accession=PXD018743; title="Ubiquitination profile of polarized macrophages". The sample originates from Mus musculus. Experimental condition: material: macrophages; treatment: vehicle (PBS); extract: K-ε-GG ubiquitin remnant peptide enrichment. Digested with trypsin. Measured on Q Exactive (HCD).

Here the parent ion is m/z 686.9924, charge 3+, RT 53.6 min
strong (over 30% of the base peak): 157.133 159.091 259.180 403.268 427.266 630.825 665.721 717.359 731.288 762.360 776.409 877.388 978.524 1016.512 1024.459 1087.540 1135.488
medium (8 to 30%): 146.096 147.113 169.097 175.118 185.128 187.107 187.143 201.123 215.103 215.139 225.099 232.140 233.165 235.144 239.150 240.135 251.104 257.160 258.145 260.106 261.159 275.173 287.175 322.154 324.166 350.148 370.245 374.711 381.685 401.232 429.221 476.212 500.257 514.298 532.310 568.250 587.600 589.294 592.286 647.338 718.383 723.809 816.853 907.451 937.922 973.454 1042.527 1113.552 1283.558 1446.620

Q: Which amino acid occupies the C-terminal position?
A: Lysine, written K.

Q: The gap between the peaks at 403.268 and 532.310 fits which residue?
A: The peaks are 129.042 apart, matching glutamate (E) with residue mass 129.043.

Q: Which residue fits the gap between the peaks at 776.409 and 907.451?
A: The spacing of 131.042 matches methionine (M), whose residue mass is 131.040.

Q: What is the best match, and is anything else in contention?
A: LAK[GG]WYMQFDDDEKQK, secure

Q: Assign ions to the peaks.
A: y1 (147.113), a2 (157.133), imm W (159.091), b2 (185.128), y2-H2O (257.160), y2-NH3 (258.145), internal-MQ (260.106), y2 (275.173), internal-WY-CO (322.154), internal-WY (350.148), y6++ (381.685), internal-K[GG]W-CO (401.232), y3 (403.268), b3 (427.266), internal-K[GG]W (429.221), y4-H2O (514.298), y4 (532.310), y9-NH3++ (568.250), internal-K[GG]WY (592.286), y5 (647.338), y11++ (723.809), y6 (762.360), b5 (776.409), y12++ (816.853), y7 (877.388), b6 (907.451), y13++ (937.922), y8 (1024.459), y9-NH3 (1135.488), y10 (1283.558), y11 (1446.620)

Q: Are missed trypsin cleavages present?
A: The peptide has 1, after K13.

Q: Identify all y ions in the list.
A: y1, y2, y3, y4, y5, y6, y7, y8, y10, y11, y12 and y13.